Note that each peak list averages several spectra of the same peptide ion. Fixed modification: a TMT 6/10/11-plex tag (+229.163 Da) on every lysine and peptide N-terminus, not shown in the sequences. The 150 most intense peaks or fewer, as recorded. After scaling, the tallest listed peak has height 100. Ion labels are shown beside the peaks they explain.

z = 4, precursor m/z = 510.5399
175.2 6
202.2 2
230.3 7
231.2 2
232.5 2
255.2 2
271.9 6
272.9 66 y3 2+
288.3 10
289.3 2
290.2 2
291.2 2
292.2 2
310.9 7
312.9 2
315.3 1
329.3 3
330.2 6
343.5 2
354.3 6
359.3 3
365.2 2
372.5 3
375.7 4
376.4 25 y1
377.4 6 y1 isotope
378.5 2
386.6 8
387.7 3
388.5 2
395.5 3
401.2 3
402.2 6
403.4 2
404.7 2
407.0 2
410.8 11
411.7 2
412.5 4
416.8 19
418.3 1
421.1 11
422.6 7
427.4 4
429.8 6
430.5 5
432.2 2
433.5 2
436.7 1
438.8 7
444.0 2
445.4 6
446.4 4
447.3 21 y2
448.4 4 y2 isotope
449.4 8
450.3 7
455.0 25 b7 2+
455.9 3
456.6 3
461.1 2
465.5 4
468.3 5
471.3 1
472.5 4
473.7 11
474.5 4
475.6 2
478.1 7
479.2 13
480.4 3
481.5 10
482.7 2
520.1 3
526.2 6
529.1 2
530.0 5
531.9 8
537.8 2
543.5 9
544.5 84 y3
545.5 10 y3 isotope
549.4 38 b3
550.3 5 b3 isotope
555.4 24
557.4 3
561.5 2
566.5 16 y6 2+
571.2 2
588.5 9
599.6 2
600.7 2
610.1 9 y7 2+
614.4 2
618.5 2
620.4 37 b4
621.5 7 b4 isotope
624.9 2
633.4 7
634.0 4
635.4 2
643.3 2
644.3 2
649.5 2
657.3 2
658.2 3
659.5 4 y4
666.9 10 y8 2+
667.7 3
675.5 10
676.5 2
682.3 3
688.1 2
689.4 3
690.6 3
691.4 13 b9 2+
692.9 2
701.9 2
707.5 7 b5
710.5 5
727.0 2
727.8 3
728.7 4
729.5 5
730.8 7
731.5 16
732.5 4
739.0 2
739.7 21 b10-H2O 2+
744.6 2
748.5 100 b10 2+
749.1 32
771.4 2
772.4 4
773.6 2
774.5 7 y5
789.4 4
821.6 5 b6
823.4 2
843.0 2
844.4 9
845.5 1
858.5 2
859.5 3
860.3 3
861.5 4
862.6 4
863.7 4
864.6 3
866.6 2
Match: GYVASNSKDDPAK
Match confidence: confident
PTMs: only the fixed ones
Molecular formula: C81[13C]12H150N19[15N]3O28
Monoisotopic mass: 2038.1304 Da
Bond coverage: 10 of 12

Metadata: Species of origin: Zea mays. MS2 fragmentation method: CID. The fragment scans are low resolution (about ±0.5 m/z).